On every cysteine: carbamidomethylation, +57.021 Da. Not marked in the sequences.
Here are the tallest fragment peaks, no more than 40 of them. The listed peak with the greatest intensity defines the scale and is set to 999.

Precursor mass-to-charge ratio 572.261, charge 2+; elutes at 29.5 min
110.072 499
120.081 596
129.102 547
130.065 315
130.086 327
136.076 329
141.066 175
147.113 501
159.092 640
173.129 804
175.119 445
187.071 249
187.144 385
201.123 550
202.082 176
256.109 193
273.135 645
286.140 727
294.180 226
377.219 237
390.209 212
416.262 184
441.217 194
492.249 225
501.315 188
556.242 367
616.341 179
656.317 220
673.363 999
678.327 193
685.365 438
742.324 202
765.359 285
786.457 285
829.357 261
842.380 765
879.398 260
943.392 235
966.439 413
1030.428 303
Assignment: ISNSWDM[+15.9949]FK
Assignment confidence: near certain
Chemical formula: C51H74N12O16S
Calculated monoisotopic mass: 1142.5066 Da
Share of listed intensity explained: 49%
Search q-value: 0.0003
Protein: EGF-like domain-containing protein (LOC106606371, A0A1S3S0Q1)
Protein's organism: Salmo salar
Order not shown by the fragments: none
Assignments: {"a2+": 173.129, "imm. W": 159.092, "imm. F": 120.081, "b2+": 201.123, "y1-H2O+": 129.102, "y1+": 147.113, "y8-CH4SO+": 966.439, "y4+": 556.242, "y1-NH3+": 130.086, "y8+": 1030.428, "y6-CH4SO+": 765.359, "y6+": 829.357, "y7-CH4SO+": 879.398, "y3-CH4SO+": 377.219, "y7+": 943.392, "y2+": 294.180, "y4-CH4SO+": 492.249, "y5+": 742.324, "y3+": 441.217, "y5-CH4SO+": 678.327}

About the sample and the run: The biological material was derived from Salmo salar. Serum diluted in Tris/SDS buffer, reduced with DTT, FASP clean-up, iodoacetamide alkylation, trypsin digestion, C18 StageTip desalting; 60 min C18 nanoLC gradient, Q Exactive data-dependent top-12 HCD, label-free. Enzymatic digestion was performed using trypsin. MS2 spectra: HCD, acquired on Q Exactive.